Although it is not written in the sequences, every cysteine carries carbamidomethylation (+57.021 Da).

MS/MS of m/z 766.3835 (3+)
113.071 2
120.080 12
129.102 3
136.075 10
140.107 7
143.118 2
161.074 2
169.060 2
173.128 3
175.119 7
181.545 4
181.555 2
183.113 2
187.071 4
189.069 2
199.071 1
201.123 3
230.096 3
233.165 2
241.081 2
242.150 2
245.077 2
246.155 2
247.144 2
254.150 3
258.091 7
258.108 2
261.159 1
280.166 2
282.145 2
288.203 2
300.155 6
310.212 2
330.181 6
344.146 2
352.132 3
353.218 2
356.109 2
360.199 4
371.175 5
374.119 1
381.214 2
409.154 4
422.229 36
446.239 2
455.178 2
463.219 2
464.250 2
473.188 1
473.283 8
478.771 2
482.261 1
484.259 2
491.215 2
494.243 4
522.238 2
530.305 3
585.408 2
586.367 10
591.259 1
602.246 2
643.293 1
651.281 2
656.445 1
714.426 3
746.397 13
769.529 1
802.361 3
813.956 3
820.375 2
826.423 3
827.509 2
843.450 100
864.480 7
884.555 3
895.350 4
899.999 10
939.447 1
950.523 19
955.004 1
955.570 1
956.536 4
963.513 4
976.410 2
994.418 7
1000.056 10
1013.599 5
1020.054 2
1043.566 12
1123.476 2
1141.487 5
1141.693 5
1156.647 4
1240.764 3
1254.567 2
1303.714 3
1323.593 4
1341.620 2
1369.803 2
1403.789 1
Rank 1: GMYGIEN(deam)EVFLSLPCILNAR
Confidence: high
Formula: C102H161N25O31S2; Error: +2.4 ppm; Backbone bonds with an ion: 17 of 19; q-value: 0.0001; Source protein: L-lactate dehydrogenase B chain (LDHB, P07195); Residues: 280-299
Ion assignments: 175.119 (y1), 246.155 (y2), 360.199 (y3), 473.283 (y4), 586.367 (y5), 746.397 (y6), 843.450 (y7), 422.229 (y7++), 956.536 (y8), 478.771 (y8++), 1043.566 (y9), 1156.647 (y10), 1303.714 (y11), 189.069 (b2), 352.132 (b3), 409.154 (b4), 522.238 (b5), 651.281 (b6), 895.350 (b8), 994.418 (b9), 1141.487 (b10), 1254.567 (b11), 826.423 (y7-NH3), 976.410 (b9-H2O), 1123.476 (b10-H2O), 1323.593 (b12-H2O), 161.074 (a2), 494.243 (a5), 173.128 (int(LS-CO)), 183.113 (int(LS-H2O)), 201.123 (int(LS)), 230.096 (int(PC-CO)), 233.165 (int(FL-CO)), 245.077 (int(EN(deam))), 247.144 (int(VF)), 258.091 (int(PC)), 261.159 (int(FL)), 282.145 (int(GIE-H2O)), 300.155 (int(GIE)), 344.146 (int(N(deam)EV)), 356.109 (int(EN(deam)E-H2O)), 371.175 (int(LPC)), 374.119 (int(EN(deam)E)), 463.219 (int(YGIE)), 473.188 (int(EN(deam)EV)), 484.259 (int(LPCI)), 491.215 (int(N(deam)EVF)), 120.080 (imm F), 136.075 (imm Y)

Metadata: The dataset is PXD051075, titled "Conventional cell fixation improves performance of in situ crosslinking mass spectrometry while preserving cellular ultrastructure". Organisms in this study: Escherichia coli and Homo sapiens. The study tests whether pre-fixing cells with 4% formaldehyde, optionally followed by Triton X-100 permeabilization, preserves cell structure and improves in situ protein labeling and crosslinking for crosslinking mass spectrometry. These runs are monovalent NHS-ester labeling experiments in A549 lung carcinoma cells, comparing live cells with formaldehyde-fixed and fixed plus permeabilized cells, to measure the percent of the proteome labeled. Enzymatic digestion was performed using trypsin. Instrument = Orbitrap Eclipse; fragmentation = HCD.